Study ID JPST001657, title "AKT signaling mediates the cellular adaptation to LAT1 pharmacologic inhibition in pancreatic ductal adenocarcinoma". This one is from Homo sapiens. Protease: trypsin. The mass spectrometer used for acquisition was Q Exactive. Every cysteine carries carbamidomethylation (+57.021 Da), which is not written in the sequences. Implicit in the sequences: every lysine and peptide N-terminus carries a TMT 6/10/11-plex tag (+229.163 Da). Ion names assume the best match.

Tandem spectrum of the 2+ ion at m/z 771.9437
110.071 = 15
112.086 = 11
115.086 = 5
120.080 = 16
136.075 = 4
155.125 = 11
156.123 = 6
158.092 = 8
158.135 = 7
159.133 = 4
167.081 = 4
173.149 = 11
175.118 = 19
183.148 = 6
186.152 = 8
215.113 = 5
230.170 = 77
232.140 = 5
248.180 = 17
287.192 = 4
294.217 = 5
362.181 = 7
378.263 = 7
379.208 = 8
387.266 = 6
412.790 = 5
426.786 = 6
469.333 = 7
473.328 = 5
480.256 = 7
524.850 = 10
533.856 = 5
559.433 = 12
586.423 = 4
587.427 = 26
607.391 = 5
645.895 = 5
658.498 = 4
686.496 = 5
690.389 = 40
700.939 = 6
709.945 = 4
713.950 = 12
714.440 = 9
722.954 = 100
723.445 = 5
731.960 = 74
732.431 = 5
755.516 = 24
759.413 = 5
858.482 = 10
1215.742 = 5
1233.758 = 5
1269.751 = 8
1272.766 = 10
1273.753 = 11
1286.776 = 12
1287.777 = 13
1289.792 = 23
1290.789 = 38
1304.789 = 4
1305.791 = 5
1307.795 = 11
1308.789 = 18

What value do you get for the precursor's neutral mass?
1541.873 Da [(m/z − 1.00728) × 2].

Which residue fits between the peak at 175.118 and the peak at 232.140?
Observed difference: 57.022. Matching residue: glycine (G). Residue mass: 57.021.

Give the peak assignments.
y1 175.118, y2 232.140, y3 379.208, y4 480.256, y6 690.389, b1 587.427, b2 686.496, y1-NH3 158.092, y2-NH3 215.113, y3-NH3 362.181, y7-H3PO4 759.413, y8-H3PO4 858.482, b3-H3PO4 755.516, b4-H3PO4++ 426.786, b6-H3PO4++ 533.856, b7-H3PO4++ 607.391, a1 559.433, a2 658.498, precursor-H3PO4++ 722.954, Imm-R-NH3 112.086, Imm-F 120.080, tag ion 230.170

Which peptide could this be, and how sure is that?
KVS(ph)PLTFGR - 0.99

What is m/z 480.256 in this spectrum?
The peak at m/z 480.256 belongs to y4, i.e. the last 4 residues (TFGR), charge 1+.